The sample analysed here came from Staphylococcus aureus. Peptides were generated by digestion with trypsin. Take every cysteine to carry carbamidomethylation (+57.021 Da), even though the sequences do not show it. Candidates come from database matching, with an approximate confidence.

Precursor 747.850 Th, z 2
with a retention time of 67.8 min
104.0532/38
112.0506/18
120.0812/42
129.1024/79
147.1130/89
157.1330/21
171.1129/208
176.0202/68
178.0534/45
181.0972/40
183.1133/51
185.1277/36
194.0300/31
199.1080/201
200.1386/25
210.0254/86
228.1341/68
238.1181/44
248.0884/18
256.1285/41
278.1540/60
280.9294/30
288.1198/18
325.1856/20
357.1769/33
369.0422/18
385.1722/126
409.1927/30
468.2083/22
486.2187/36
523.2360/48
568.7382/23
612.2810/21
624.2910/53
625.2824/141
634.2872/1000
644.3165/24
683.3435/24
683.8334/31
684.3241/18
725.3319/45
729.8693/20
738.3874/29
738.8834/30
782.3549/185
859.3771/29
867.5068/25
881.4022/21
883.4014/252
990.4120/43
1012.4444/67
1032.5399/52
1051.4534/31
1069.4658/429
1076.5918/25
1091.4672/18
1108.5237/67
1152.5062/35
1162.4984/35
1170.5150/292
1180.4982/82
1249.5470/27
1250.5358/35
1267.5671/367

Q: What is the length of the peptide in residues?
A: A total of 15 residues.

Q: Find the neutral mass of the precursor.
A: 1493.685 Da. Working: subtract the proton mass 1.00728 from the m/z, then multiply by 2.

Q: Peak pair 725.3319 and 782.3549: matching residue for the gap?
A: Peak-to-peak difference 57.0230; matches glycine (G), residue mass 57.0215.

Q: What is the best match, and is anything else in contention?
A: AGVPTGETGTTNMMK [0.99]

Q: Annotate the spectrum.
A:
mz,ion
104.0532,M immonium
129.1024,y1-H2O
147.1130,y1
171.1129,internal-PT-CO
181.0972,internal-PT-H2O
199.1080,internal-PT
200.1386,a3
228.1341,b3
238.1181,internal-PTG-H2O
256.1285,internal-PTG
278.1540,y2
288.1198,internal-TGE
325.1856,b4
385.1722,internal-PTGE
409.1927,y3
486.2187,internal-PTGET
523.2360,y4
624.2910,y5
625.2824,y12-H2O++
634.2872,y12++
725.3319,y6
782.3549,y7
883.4014,y8
1012.4444,y9
1051.4534,y10-H2O
1069.4658,y10
1152.5062,y11-H2O
1170.5150,y11
1249.5470,y12-H2O
1250.5358,y12-NH3
1267.5671,y12

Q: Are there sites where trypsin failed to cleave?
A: Missed cleavages: none.

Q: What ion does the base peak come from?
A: The signal at m/z 634.2872 corresponds to y12++, namely the last 12 residues (PTGETGTTNMMK), charge 2+.